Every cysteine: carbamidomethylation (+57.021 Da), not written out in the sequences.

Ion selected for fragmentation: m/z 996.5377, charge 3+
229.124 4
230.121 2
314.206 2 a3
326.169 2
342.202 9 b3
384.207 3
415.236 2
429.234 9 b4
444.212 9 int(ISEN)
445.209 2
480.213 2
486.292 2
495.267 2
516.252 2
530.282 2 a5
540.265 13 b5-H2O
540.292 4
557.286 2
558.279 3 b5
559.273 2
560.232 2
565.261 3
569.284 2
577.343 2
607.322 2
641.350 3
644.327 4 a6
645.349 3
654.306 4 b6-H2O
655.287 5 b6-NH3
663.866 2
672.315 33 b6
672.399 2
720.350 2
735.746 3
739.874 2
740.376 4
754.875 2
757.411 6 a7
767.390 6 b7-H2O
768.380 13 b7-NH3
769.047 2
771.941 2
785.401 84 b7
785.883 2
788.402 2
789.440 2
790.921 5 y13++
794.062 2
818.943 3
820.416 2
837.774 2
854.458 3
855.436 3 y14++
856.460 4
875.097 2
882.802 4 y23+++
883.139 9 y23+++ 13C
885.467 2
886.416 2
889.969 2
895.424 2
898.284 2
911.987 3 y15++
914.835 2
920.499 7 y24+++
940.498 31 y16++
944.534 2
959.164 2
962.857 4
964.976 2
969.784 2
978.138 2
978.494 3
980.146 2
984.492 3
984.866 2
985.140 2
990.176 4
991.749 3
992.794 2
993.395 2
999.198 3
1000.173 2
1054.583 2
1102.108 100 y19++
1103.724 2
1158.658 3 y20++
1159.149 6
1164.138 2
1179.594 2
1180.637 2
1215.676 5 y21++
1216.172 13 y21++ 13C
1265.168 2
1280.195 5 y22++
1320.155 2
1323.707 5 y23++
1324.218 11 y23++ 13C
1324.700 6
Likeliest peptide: DLISENIPLIGIEPSAILTFRDEYLR
Estimated probability: 0.90
Alternatives: -
Mods: none
Molecular formula: C136H219N33O42
Monoisotopic mass: 2986.6015 Da
Precursor mass error: -3.4 ppm
Cleavages seen: 10 of 25
Neutral mass: 2986.591 Da

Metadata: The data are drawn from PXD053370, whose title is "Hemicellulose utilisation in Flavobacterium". The sample originates from Flavobacterium sp. F52. Recorded for this sample: strain: DSM2064 (UW101); material: whole cells; medium: minimal A medium with glucose. The proteins were cleaved with trypsin. The instrument was Orbitrap Fusion.